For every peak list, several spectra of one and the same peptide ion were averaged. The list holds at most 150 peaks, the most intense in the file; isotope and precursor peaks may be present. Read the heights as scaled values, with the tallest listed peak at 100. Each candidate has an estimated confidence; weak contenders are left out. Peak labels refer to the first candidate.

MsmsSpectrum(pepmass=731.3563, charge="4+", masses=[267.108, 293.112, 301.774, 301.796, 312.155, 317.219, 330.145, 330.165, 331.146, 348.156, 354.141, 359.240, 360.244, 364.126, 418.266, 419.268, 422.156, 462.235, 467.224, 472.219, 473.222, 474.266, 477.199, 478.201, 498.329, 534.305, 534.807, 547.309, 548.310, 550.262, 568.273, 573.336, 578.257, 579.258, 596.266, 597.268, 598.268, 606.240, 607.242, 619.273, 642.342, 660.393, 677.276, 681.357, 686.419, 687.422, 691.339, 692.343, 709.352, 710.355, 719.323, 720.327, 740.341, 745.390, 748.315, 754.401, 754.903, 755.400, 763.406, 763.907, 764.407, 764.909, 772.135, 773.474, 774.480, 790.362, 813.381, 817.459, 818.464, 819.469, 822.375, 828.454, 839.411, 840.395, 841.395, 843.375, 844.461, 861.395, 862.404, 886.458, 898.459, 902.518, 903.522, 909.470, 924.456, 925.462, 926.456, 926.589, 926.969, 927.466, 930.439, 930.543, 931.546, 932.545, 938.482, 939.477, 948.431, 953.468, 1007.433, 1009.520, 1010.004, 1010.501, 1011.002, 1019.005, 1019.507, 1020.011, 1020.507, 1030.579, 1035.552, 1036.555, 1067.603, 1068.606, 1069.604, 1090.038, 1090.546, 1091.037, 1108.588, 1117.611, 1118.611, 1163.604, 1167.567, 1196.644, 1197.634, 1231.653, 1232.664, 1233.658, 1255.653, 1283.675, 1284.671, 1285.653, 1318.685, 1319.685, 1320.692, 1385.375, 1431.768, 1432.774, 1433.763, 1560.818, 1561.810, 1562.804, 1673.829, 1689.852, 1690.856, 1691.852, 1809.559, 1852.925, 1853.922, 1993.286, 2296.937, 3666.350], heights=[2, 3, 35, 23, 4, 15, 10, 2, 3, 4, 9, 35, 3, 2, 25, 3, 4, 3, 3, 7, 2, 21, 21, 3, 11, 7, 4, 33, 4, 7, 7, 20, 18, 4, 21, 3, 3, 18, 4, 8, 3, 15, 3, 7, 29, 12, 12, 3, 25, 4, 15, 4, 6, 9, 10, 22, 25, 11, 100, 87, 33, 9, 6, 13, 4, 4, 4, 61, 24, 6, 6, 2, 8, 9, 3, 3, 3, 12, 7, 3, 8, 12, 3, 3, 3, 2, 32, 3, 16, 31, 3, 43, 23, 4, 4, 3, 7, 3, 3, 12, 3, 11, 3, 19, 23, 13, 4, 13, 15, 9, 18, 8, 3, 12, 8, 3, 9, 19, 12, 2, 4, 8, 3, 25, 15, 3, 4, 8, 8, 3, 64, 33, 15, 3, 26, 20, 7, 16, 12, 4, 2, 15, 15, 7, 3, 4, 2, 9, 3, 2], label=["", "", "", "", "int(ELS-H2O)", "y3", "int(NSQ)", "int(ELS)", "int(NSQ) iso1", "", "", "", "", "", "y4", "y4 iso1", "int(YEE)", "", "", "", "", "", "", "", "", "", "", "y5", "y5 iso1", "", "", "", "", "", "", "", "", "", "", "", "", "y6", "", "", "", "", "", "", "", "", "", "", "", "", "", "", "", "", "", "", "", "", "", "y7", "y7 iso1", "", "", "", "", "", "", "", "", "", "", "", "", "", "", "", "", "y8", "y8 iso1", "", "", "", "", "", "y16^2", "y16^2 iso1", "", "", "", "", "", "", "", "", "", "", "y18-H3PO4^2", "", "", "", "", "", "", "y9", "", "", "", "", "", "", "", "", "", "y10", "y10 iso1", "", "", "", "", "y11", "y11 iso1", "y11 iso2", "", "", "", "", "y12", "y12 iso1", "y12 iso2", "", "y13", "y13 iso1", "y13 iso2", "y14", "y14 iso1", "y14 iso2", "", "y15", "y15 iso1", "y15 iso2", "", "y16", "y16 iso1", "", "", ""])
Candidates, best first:
1. WAIHRAAPS[Phospho]YEELSNSQELLETGIK (prob. 65%)
2. WAIHRAAPSY[Phospho]EELSNSQELLETGIK (prob. 35%)
Same sequence; the site is what is uncertain.
Source protein: ATP synthase subunit beta (atpD, P0ABB4)
Protein positions: 108-132
Organism: Escherichia coli

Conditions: The origin of the sample is Escherichia coli. Fragmentation mode: HCD.